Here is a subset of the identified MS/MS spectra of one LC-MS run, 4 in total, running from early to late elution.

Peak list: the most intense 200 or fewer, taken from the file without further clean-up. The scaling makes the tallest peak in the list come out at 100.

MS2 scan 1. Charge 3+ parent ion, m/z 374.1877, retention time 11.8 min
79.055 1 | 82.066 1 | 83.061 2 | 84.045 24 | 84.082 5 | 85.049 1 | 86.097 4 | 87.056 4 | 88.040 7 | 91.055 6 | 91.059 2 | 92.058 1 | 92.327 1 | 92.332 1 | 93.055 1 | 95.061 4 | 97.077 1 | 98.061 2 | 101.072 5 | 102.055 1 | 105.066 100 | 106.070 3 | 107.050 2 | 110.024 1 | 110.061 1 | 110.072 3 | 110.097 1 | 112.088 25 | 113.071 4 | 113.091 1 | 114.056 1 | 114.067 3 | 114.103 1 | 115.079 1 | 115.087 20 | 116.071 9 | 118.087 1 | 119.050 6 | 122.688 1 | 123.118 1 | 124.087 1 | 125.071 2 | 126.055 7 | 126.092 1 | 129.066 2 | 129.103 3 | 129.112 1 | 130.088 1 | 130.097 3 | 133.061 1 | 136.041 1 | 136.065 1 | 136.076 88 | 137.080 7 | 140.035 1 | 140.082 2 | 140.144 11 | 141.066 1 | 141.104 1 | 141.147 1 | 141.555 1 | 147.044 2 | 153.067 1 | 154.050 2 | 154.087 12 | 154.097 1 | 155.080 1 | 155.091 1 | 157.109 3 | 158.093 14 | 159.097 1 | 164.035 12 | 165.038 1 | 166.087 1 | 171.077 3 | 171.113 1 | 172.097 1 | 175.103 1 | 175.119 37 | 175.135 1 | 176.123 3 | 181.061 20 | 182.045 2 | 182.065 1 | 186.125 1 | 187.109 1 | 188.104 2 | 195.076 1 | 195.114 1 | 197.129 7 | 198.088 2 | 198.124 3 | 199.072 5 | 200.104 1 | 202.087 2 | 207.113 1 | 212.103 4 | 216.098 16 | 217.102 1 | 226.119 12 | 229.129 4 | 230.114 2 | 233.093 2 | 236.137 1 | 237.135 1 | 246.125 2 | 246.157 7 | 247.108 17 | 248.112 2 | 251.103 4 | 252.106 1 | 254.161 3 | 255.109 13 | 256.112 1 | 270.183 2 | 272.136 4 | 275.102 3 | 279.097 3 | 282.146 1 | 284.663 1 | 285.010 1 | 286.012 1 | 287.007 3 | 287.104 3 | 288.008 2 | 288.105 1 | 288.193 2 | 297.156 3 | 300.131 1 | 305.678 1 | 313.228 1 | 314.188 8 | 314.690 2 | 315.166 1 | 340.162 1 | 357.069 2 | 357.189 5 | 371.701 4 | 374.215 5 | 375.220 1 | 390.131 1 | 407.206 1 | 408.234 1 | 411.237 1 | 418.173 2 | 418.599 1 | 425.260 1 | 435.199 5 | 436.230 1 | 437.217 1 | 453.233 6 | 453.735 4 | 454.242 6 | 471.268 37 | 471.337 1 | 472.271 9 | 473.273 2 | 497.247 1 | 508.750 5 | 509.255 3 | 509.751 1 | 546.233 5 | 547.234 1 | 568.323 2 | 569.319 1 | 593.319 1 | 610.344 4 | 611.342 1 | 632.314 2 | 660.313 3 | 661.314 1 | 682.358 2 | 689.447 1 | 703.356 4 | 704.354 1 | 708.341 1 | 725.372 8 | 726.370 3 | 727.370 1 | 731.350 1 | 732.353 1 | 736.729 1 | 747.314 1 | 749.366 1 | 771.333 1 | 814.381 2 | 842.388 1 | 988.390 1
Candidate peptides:
1. SQYDRPQAR 0.99
Assigned peaks:
84.05: Imm-Q-17
85.05: Imm-Q-17 M+1
88.04: Imm-D
101.07: Imm-Q
112.09: Imm-R-17
113.09: Imm-R-17 M+1
129.11: Imm-R
136.08: Imm-Y
137.08: Imm-Y M+1
157.11: y1-18
158.09: y1-17
159.10: y1-17 M+1
175.12: y1
176.12: y1 M+1
188.10: a2
198.09: b2-18
199.07: b2-17
216.10: b2
217.10: b2 M+1
229.13: y2-17
236.14: y4^2
246.16: y2
297.16: int(PQA)
305.68: y5-17^2
314.19: y5^2
314.69: y5^2 M+1
357.19: y3-17
371.70: y6^2
435.20: int(YDR)
453.23: y7^2
453.74: y7^2 M+1
454.24: y4-17
471.27: y4
472.27: y4 M+1
473.27: y4 M+2
497.25: int(DRPQ)
508.75: y8-17^2
509.26: y8-17^2 M+1
509.75: y8-17^2 M+2
610.34: y5-17
611.34: y5-17 M+1
725.37: y6-17
726.37: y6-17 M+1
727.37: y6-17 M+2

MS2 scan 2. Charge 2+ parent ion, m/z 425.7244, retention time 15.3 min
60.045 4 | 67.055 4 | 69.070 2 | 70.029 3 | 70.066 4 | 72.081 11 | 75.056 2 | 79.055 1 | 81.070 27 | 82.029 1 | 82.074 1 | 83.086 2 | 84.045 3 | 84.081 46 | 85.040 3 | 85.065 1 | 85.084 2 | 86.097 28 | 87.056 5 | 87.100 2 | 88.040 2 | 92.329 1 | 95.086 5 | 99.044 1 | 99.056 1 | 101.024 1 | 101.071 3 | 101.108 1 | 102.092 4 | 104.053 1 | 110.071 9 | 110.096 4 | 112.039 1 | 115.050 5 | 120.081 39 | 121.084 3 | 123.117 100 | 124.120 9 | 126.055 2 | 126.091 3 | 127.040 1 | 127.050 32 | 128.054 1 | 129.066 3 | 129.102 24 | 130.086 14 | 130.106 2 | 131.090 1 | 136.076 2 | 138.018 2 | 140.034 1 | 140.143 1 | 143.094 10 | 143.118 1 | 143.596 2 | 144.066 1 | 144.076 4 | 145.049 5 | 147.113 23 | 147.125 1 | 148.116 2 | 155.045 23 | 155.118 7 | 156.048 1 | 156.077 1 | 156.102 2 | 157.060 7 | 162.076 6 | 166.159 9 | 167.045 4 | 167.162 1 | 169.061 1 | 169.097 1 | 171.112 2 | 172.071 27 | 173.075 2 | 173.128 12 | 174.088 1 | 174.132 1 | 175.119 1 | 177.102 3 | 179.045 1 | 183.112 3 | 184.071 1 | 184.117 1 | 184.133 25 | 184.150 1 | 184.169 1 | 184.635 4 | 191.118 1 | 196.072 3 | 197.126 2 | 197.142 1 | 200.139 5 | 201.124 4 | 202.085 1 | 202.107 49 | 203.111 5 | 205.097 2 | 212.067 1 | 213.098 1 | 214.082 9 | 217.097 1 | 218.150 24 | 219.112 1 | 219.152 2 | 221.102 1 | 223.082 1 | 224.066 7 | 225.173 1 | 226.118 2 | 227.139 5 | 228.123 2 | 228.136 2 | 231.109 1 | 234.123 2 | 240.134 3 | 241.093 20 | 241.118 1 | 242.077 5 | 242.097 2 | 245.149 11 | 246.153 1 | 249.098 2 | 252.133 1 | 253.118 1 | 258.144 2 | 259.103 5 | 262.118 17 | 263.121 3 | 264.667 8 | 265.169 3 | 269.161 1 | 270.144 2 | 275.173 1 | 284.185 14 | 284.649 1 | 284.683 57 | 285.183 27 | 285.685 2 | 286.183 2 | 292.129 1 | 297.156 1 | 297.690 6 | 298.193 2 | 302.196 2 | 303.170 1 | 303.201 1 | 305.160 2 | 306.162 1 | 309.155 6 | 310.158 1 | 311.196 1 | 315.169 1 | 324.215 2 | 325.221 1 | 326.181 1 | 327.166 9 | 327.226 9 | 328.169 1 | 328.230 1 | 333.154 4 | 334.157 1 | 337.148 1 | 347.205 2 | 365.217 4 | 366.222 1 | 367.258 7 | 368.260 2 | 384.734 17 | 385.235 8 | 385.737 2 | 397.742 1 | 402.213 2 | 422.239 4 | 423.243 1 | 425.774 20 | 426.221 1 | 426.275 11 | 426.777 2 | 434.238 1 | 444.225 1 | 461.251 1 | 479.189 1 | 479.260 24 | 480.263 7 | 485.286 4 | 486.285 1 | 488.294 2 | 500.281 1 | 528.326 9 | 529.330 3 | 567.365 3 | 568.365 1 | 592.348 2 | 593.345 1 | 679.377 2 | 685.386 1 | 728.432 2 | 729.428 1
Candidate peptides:
1. GNSLGGFAK 0.99
Assigned peaks:
60.05: Imm-S
84.08: Imm-K-17
85.08: Imm-K-17 M+1
86.10: Imm-L/I
87.06: Imm-N
87.10: Imm-L/I M+1
101.11: Imm-K
120.08: Imm-F
121.08: Imm-F M+1
129.10: y1-18
130.09: y1-17
130.11: y1-18 M+1
131.09: y1-17 M+1
144.08: a2
147.11: y1
148.12: y1 M+1
155.05: b2-17
156.05: b2-17 M+1
172.07: b2
173.08: b2 M+1
200.14: y2-18
201.12: y2-17
218.15: y2
219.15: y2 M+1
228.14: int(LGG)
231.11: a3
240.13: y5^2
241.09: b3-18
242.08: b3-17
242.10: b3-18 M+1
258.14: int(SLG)
259.10: b3
262.12: int(GGF)
263.12: int(GGF) M+1
333.15: int(GGFA)
334.16: int(GGFA) M+1
347.21: y3-18
365.22: y3
366.22: y3 M+1
422.24: y4
423.24: y4 M+1
479.26: y5
480.26: y5 M+1
592.35: y6
679.38: y7

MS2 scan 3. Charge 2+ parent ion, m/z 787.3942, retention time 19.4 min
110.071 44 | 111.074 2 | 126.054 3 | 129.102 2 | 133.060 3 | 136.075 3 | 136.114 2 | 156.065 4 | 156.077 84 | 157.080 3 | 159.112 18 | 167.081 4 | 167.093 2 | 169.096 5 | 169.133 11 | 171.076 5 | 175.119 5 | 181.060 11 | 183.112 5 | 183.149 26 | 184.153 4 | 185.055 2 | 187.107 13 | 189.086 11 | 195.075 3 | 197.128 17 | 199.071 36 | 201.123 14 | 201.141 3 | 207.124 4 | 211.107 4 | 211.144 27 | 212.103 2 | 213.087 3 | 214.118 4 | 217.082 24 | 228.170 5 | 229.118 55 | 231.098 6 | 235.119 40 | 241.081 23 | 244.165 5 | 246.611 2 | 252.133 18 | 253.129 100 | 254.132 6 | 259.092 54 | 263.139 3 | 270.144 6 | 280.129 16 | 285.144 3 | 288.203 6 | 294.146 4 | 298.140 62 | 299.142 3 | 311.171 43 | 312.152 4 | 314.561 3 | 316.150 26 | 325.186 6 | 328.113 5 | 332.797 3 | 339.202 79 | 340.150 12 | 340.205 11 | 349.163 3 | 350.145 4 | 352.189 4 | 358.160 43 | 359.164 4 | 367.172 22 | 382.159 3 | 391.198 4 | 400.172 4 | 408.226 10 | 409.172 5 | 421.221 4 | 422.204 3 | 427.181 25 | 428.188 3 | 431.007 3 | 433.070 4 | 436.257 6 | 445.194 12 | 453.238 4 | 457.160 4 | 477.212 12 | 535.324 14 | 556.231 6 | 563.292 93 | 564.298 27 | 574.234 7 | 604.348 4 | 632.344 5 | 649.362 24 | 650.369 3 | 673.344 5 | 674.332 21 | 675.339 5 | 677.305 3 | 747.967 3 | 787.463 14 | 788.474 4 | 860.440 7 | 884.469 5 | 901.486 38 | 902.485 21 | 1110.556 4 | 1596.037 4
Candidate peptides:
1. ESVEEVPLQPVNPH 0.99
Assigned peaks:
110.07: Imm-H
111.07: Imm-H M+1
156.08: y1
157.08: y1 M+1
159.11: int(SV-28)
169.10: int(SV-18)
169.13: int(VP-28)
183.15: int(PL-28)
184.15: int(PL-28) M+1
187.11: int(SV)
189.09: a2
197.13: int(VP)
199.07: b2-18
201.12: int(VE-28)
211.11: int(VE-18)
211.14: int(PL)
212.10: int(NP)
214.12: int(VN)
217.08: b2
229.12: int(VE)
231.10: int(EE-28)
235.12: y2-18
241.08: int(EE-18)
253.13: y2
254.13: y2 M+1
259.09: int(EE)
298.14: b3-18
299.14: b3-18 M+1
311.17: int(PVN)
316.15: b3
325.19: int(QPV)
339.20: int(PLQ)
340.15: int(VEE-18)
340.21: int(PLQ) M+1
349.16: y3-18
350.15: y3-17
358.16: int(VEE)
359.16: int(VEE) M+1
367.17: y3
408.23: int(PVNP)
427.18: b4-18
428.19: b4-18 M+1
436.26: int(PLQP)
445.19: b4
535.32: int(PLQPV)
563.29: y5
564.30: y5 M+1
574.23: b5
649.36: int(PLQPVN)
650.37: int(PLQPVN) M+1
884.47: y8-17
901.49: y8
902.49: y8 M+1

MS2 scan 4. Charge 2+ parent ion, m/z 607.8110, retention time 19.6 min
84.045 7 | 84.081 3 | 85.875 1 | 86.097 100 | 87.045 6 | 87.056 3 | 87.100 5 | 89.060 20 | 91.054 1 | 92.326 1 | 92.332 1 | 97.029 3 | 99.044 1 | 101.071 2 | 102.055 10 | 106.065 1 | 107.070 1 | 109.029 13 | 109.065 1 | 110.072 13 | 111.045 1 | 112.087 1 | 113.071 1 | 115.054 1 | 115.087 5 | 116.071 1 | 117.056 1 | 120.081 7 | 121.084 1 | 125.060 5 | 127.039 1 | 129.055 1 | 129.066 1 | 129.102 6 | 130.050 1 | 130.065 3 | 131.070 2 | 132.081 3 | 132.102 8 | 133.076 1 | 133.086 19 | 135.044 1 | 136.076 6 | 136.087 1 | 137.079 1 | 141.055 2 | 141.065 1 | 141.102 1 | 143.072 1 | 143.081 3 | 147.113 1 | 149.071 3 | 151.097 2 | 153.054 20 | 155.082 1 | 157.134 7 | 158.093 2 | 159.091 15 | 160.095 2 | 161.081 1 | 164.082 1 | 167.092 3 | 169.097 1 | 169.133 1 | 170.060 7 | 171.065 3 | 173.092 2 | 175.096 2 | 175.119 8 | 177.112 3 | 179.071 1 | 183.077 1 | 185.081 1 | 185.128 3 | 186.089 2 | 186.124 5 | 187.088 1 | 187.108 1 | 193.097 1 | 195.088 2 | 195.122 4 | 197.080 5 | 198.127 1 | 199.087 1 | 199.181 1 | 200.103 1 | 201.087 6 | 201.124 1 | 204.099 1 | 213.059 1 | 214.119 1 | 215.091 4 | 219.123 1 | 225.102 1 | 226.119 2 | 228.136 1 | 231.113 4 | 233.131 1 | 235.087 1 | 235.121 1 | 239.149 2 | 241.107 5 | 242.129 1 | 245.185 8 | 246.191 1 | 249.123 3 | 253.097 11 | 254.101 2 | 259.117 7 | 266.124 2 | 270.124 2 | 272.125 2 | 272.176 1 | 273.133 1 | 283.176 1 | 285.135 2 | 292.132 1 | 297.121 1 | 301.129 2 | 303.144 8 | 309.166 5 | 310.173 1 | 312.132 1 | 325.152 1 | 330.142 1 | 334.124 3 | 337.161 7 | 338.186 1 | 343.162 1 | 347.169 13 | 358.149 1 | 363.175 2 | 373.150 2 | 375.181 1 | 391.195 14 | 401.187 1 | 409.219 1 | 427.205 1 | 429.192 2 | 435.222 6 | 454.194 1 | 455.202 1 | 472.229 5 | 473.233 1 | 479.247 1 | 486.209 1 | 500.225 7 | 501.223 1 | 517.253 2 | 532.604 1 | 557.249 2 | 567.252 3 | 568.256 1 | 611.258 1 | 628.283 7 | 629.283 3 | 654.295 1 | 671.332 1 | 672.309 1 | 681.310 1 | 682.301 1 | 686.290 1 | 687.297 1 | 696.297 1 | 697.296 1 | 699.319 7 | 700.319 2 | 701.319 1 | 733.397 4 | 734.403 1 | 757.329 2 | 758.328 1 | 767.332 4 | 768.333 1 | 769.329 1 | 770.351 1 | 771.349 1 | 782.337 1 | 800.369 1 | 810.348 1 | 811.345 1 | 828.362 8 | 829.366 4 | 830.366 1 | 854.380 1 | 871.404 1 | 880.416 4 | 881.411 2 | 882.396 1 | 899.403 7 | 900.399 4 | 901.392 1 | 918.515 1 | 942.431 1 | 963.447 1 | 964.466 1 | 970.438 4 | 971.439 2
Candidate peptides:
1. AAGHYQAEAALL 0.95
Assigned peaks:
84.05: Imm-E-18
86.10: Imm-L/I
87.10: Imm-L/I M+1
101.07: Imm-Q
102.06: Imm-E
110.07: Imm-H
115.09: a2
132.10: y1
136.08: Imm-Y
137.08: Imm-Y M+1
143.08: b2
200.10: b3
245.19: y2
246.19: y2 M+1
266.12: int(AGH)
272.13: int(AEA)
309.17: a4
310.17: a4 M+1
337.16: b4
343.16: int(AEAA)
358.15: int(GHY)
472.23: a5
473.23: a5 M+1
486.21: int(GHYQ)
500.23: b5
611.26: b6-17
628.28: b6
629.28: b6 M+1
681.31: b7-18
699.32: b7
700.32: b7 M+1
701.32: b7 M+2
800.37: a8
810.35: b8-18
828.36: b8
829.37: b8 M+1
830.37: b8 M+2
871.40: a9
899.40: b9
900.40: b9 M+1
970.44: b10
971.44: b10 M+1

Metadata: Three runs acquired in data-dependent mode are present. Proteins were proteolysed with trypsin. The method of fragmentation was HCD.